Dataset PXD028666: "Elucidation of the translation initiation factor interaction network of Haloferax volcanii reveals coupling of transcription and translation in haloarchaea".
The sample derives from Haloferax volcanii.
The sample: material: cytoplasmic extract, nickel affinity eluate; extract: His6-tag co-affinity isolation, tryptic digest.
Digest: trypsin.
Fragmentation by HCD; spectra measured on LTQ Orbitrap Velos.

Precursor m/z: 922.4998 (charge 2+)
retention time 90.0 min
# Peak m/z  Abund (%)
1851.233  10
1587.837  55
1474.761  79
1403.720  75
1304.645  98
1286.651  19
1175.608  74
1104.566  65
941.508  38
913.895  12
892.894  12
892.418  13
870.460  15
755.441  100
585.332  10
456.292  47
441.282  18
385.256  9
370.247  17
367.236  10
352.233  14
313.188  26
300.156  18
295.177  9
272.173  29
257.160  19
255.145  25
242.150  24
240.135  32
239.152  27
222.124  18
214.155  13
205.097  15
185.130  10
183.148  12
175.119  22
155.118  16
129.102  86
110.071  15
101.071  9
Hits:
  KQLAVEAYADAVEALPR 0.99
Modifications: none; Theoretical neutral mass: 1842.9840 Da; Backbone bonds with an ion: 14 of 16; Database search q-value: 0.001; Protein: Thermosome subunit 3 (cct3, Q9HHA2); Precursor neutral mass: 1842.985 Da; Order taken from the database: K1-Q2, A11-V12
Fragment matches: {"175.119": "y1", "272.173": "y2", "385.256": "y3", "456.292": "y4", "585.332": "y5", "755.441": "y7", "870.460": "y8", "941.508": "y9", "1104.566": "y10", "1175.608": "y11", "1304.645": "y12", "1403.720": "y13", "1474.761": "y14", "1587.837": "y15", "257.160": "b2", "370.247": "b3", "441.282": "b4", "255.145": "y2-NH3", "1286.651": "y12-H2O", "239.152": "b2-H2O", "240.135": "b2-NH3", "352.233": "b3-H2O", "185.130": "int. LA", "214.155": "int. QL-CO", "242.150": "int. QL", "300.156": "int. AVE", "313.188": "int. QLA", "101.071": "Q immonium"}